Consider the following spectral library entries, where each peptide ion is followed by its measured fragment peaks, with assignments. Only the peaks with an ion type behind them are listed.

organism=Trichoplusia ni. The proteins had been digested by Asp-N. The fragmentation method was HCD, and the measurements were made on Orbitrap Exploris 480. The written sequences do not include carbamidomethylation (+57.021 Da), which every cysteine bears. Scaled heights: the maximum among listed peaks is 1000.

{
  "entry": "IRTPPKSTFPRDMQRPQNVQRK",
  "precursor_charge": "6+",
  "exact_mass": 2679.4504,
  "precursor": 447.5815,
  "data": [[120.081,719,"imm F"],[129.102,772,"y1-H2O"],[186.124,159,"b3++"],[226.155,228,"PK internal"],[234.650,312,"b4++"],[253.166,215,"b2-NH3"],[265.674,108,"y4++"],[270.193,230,"b2"],[303.215,120,"y2"],[343.246,214,"a3"],[371.240,947,"b3"],[414.247,170,"y3-NH3"],[431.272,353,"y3"],[441.262,133,"b8++"],[444.747,221,"prec-NH3^6"],[444.913,332,"prec-NH3^6 isotope"],[510.276,186,"QRPQ internal"],[551.630,756,"y13+++"],[600.653,815,"y14+++"],[634.336,600,"y15+++"],[642.850,116,"y10++"],[663.347,1000,"y16+++"],[700.368,152,"y11++"],[706.046,264,"y17+++"]]
}
Assignment confidence: confident